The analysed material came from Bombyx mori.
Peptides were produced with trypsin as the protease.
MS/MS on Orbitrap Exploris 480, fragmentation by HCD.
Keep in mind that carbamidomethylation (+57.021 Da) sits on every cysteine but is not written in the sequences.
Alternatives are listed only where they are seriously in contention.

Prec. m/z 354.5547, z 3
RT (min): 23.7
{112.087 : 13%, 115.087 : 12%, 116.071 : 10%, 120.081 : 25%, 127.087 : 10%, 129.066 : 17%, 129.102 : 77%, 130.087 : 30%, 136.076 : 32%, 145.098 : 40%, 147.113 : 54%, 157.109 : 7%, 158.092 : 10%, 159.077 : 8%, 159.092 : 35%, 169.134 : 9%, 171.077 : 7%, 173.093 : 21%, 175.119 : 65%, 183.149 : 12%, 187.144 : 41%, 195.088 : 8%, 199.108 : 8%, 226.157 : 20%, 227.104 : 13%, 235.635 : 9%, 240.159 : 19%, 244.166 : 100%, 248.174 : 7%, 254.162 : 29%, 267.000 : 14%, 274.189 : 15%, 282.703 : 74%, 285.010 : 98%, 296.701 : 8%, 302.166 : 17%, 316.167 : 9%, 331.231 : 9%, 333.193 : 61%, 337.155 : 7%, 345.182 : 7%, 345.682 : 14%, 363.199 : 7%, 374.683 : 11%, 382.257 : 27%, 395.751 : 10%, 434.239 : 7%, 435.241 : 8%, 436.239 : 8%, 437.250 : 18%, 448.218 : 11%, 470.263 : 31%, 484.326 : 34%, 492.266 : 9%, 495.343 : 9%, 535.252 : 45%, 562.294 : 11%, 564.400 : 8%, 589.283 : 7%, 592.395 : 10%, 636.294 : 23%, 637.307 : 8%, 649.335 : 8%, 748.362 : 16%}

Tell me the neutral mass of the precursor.
Applying (m/z − 1.00728) × 3 yields 1060.642 Da.

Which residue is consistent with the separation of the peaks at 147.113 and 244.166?
Delta = 97.053; match: proline (P) (residue mass 97.053).

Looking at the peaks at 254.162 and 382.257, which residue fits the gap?
The spacing of 128.095 matches lysine (K), whose residue mass is 128.095.

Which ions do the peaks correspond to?
mz,ion
147.113,y1
244.166,y2
470.263,y4
235.635,y4++
254.162,b2
382.257,b3
240.159,b4++
592.395,b5
296.701,b5++
129.102,y1-H2O
130.087,y1-NH3
226.157,y2-H2O
564.400,a5
112.087,immonium R-NH3

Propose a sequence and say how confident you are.
RPKPLPEPK
How sure: 0.99

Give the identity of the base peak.
m/z 244.166 is labelled y2, which refers to the last 2 residues (PK), charge 1+.

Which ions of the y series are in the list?
y1, y2 and y4.

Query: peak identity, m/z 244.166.
That's y2 at m/z 244.166, in other words the last 2 residues (PK), charge 1+.

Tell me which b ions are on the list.
b2, b3, b4 and b5.